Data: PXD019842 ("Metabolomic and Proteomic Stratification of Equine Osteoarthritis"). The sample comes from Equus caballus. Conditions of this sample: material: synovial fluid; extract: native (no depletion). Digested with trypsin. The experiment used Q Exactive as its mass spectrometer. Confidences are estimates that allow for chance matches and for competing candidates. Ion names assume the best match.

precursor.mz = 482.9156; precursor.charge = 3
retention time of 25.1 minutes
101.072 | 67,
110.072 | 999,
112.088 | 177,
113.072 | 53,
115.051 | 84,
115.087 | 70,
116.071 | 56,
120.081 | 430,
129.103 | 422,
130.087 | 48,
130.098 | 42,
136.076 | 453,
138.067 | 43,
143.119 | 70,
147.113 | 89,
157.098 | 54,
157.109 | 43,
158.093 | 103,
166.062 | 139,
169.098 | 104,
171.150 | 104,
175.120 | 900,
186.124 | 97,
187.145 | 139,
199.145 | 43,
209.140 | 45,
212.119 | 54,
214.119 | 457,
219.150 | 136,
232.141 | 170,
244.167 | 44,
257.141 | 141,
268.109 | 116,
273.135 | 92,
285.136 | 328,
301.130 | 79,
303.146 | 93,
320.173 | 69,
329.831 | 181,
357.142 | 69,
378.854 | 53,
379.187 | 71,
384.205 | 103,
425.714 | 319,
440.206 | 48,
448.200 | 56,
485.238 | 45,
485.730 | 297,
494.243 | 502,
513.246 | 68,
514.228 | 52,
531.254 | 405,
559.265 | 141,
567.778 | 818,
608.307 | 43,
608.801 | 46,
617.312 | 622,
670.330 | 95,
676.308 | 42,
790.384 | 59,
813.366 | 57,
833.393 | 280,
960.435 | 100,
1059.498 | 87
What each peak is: 175.120 is y1 +R | 531.254 is y5 | 425.714 is y7²⁺ +YR | 494.243 is y8²⁺ +H | 567.778 is y9²⁺ +F | 617.312 is y10²⁺ +V | 115.051 is b2 +GG | 214.119 is b3 +V | 157.109 is y1-H2O | 158.093 is y1-NH3 | 513.246 is y5-H2O | 514.228 is y5-NH3 | 670.330 is y6-NH3 | 833.393 is y7-NH3 | 485.238 is y8-H2O²⁺ | 485.730 is y8-NH3²⁺ | 559.265 is y9-NH3²⁺ | 608.307 is y10-H2O²⁺ | 608.801 is y10-NH3²⁺ | 186.124 is a3 | 129.103 is int(GV-CO) | 157.098 is int(GV) | 171.150 is int(VV-CO) | 199.145 is int(VV) | 257.141 is int(FH-CO) | 273.135 is int(HY-CO) | 285.136 is int(FH) | 301.130 is int(HY) | 320.173 is int(YR) | 357.142 is int(PGSD) | 384.205 is int(VFH) | 448.200 is int(FHY) | 110.072 is imm H | 112.088 is imm R-NH3 | 120.081 is imm F | 136.076 is imm Y
Peptide: GGVVFHYRPGSDR, 0.99
PTMs: none
Error: +5.9 ppm
Backbone bonds with an ion: 7 of 12
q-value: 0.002
From protein: Aggrecan core protein (ACAN, F7C3C6)
Termini: one end was not made by the enzyme
Stretches of unproven order: Y7-R8, P9-D12